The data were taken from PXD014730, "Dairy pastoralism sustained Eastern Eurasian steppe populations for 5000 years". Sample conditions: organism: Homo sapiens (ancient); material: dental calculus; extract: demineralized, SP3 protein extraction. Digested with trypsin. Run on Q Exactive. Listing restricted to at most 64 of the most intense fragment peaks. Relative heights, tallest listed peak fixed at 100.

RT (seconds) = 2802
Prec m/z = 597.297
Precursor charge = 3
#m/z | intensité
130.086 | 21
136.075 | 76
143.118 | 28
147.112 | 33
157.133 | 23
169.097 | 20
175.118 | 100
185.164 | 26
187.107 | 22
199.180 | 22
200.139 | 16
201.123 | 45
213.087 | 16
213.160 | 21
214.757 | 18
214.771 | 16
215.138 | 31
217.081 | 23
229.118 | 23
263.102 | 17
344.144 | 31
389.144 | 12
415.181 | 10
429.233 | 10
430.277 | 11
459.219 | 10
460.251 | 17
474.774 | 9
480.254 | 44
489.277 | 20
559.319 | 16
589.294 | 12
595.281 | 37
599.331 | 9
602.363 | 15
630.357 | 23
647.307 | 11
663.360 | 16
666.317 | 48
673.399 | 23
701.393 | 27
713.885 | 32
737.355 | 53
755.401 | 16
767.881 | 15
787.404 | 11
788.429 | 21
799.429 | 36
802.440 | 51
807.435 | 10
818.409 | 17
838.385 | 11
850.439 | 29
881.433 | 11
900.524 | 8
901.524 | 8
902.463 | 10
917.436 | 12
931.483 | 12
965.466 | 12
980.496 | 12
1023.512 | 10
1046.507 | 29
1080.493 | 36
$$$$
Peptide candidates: {"DTM[+15.9949]TQERIPLEGVER": "confident"}
Chemical formula: C73H124N22O28S
Monoisotopic mass: 1788.8676 Da
Bonds covered: 8 of 14
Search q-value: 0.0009
Order taken from the database: D1-T2, E6-I8, P9-L10, G12-E14
Annotated peaks: 175.118 is y1, 217.081 is b2, 460.251 is y4, 589.294 is y5, 599.331 is y10++, 663.360 is y11++, 713.885 is y12++, 755.401 is y13-CH4SO++, 787.404 is y13++, 799.429 is y7